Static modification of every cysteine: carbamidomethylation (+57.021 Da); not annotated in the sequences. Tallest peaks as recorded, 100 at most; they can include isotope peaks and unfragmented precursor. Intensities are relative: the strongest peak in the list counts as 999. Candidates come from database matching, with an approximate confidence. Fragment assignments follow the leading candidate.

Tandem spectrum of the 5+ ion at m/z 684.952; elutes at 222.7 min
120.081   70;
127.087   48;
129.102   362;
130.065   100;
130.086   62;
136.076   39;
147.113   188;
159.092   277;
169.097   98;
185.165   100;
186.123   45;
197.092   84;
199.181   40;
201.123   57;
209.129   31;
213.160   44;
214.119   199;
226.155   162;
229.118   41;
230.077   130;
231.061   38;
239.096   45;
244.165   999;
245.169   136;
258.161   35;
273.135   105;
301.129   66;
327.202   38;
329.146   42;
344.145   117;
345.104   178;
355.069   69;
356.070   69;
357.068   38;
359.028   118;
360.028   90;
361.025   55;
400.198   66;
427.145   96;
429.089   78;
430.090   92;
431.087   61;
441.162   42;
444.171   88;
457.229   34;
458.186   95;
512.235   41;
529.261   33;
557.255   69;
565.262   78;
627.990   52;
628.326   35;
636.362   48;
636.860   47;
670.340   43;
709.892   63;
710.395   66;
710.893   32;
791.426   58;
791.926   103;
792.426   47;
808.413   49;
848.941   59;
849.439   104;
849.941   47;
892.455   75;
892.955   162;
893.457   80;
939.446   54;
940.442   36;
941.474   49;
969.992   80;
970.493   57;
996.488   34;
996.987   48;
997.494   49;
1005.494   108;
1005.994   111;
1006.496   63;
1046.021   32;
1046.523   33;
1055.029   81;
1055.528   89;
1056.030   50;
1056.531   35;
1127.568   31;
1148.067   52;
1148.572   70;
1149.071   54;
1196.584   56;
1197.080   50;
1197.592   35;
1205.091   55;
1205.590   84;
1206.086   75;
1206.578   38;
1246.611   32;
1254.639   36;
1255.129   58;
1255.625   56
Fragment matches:
147.113  y1
244.165  y2
808.413  y7
214.119  b2
329.146  b3
444.171  b4
557.255  b5
670.340  b6
129.102  y1-H2O
130.086  y1-NH3
226.155  y2-H2O
197.092  b2-NH3
427.145  b4-NH3
186.123  a2
529.261  a5
327.202  internal-IVN
344.145  internal-DDI
345.104  internal-NDD
400.198  internal-VNW
457.229  internal-DDII
458.186  internal-NDDI
120.081  imm F
159.092  imm W
245.169  y2 iso1
Putative peptide: VNDDIIVNWVN[Deamidated]ETLREAKKSSSISSFKDPK [65%]; alternatively VNDDIIVNWVNETLREAKKSSSISSFKDPK with an M+1 precursor [10%]; alternatively VNDDIIVN[Deamidated]WVNETLREAKKSSSISSFKDPK [10%]
Taxon: Homo sapiens | Precursor neutral mass: 3419.724 Da

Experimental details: The sample is from Homo sapiens. Conditions of this sample: material: peripheral blood mononuclear cells; treatment: untreated control; extract: cytoplasmic proteins; method: LC-MS/MS, Q Exactive. Proteolysis: trypsin. Ion dissociation was performed by HCD.